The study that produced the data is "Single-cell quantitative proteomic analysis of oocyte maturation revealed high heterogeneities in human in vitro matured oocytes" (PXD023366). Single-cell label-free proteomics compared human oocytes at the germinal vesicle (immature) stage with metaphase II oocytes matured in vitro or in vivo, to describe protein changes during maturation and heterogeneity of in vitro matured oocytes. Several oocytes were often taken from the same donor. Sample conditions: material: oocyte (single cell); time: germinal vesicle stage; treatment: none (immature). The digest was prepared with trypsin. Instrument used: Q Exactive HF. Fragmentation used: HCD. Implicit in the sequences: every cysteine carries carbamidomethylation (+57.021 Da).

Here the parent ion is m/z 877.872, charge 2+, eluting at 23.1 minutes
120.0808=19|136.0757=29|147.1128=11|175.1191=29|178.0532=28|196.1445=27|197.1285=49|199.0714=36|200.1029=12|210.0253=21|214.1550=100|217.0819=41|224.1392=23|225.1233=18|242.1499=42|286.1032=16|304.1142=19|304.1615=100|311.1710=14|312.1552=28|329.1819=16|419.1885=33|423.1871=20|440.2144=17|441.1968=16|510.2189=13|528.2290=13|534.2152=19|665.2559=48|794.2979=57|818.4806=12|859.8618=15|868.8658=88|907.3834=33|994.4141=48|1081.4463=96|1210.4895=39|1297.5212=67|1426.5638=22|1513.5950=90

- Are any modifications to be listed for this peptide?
  No modification to report.

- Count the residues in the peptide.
  Residues: 15.

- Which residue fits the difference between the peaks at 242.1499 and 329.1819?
  It works out to 87.0320, which fits serine (S) (residue mass 87.0320).

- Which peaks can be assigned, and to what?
  y1	175.1191
SE-H2O internal	199.0714
a2	214.1550
SE internal	217.0819
b2-H2O	224.1392
b2-NH3	225.1233
b2	242.1499
SES-H2O internal	286.1032
SES internal	304.1142
y2	304.1615
b3-H2O	311.1710
b3-NH3	312.1552
b3	329.1819
y3	419.1885
b4-H2O	440.2144
b4-NH3	441.1968
b5-NH3	528.2290
y4	534.2152
y5	665.2559
y6	794.2979
p-H2O++	868.8658
y7	907.3834
y8	994.4141
y9	1081.4463
y10	1210.4895
y11	1297.5212
y12	1426.5638
y13	1513.5950

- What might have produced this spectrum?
  QLSESESSLEMDDER
Confidence: confident, 99%